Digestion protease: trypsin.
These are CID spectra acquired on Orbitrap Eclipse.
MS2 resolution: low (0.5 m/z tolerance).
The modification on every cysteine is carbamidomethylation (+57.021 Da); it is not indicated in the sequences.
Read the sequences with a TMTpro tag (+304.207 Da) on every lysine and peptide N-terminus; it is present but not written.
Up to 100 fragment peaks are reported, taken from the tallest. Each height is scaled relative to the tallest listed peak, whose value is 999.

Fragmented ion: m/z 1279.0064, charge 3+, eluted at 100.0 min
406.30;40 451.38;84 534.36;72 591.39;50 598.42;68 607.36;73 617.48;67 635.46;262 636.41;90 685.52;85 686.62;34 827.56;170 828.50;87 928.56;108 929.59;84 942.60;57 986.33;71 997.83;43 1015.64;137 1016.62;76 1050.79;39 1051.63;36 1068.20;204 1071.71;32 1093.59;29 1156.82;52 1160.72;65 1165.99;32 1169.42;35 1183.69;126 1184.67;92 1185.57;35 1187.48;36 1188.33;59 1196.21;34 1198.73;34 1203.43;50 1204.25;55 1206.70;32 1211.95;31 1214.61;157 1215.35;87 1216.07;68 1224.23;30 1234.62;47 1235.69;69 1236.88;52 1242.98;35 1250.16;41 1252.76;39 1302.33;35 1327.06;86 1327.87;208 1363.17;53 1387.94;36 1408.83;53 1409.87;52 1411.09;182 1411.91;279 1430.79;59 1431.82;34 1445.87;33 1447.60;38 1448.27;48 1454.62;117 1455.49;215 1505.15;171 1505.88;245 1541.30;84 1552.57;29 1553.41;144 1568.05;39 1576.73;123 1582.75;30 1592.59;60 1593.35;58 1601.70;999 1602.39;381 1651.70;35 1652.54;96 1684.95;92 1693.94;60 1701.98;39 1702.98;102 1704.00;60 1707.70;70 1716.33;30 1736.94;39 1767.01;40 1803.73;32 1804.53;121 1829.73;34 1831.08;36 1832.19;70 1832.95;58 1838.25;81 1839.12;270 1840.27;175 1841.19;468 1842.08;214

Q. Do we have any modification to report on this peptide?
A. Nope.

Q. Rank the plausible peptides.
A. TQTPPVSPAPQPTEERLPSSPVYEDAASFK
Match confidence: 99%
Next best: none

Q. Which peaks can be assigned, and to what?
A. 635.46 -> b3, 1505.88 -> b12, 1411.09 -> y23^2, 1505.15 -> b25^2, 827.56 -> y5, 1214.61 -> y19^2, 1015.64 -> b7, 1183.69 -> b9, 1454.62 -> y24^2, 928.56 -> b6, 1184.67 -> b9 M+1, 636.41 -> b3 M+1, 828.50 -> y5 M+1, 1327.06 -> y21^2, 685.52 -> y3, 451.38 -> y1, 1016.62 -> b7 M+1, 607.36 -> a3, 534.36 -> b2, 598.42 -> y2, 617.48 -> b3-H2O, 1430.79 -> y10, 942.60 -> y6, 1408.83 -> b11, 1409.87 -> b11 M+1, 1203.43 -> b20^2, 1234.62 -> y8, 406.30 -> b1, 1050.79 -> y16^2, 1701.98 -> y13, 1252.76 -> a10, 686.62 -> y3 M+1, 1431.82 -> y10 M+1, 1071.71 -> y7, 1552.57 -> y26^2